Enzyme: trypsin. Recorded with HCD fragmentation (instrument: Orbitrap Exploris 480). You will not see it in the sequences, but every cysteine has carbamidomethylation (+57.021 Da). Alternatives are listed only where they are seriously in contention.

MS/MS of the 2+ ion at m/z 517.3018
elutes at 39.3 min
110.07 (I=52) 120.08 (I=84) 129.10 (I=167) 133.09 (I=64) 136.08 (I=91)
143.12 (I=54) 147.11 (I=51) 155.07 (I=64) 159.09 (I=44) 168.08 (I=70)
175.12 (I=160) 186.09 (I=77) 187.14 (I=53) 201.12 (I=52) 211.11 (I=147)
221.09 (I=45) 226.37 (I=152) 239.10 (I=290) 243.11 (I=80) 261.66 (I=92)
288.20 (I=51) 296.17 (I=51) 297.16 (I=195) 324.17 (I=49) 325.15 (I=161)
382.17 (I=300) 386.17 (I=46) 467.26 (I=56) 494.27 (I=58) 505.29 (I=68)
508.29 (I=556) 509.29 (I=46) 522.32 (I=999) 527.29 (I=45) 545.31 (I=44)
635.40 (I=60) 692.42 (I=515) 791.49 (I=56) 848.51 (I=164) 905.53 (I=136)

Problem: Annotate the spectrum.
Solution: [(175.12, "y1"), (288.20, "y2"), (522.32, "y4"), (635.40, "y5"), (692.42, "y6"), (791.49, "y7"), (848.51, "y8"), (905.53, "y9"), (186.09, "b2"), (243.11, "b3"), (505.29, "y4-NH3"), (168.08, "b2-H2O"), (324.17, "b4-H2O"), (325.15, "b4-NH3"), (382.17, "b5-NH3"), (494.27, "b6-H2O"), (508.29, "parent-H2O++"), (110.07, "imm(H)")]

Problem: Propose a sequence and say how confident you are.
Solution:
1) QGGVGIPHIR [near certain]

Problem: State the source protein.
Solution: Casein kinase I isoform alpha (CSNK1A1, P48729), residues 68 to 77.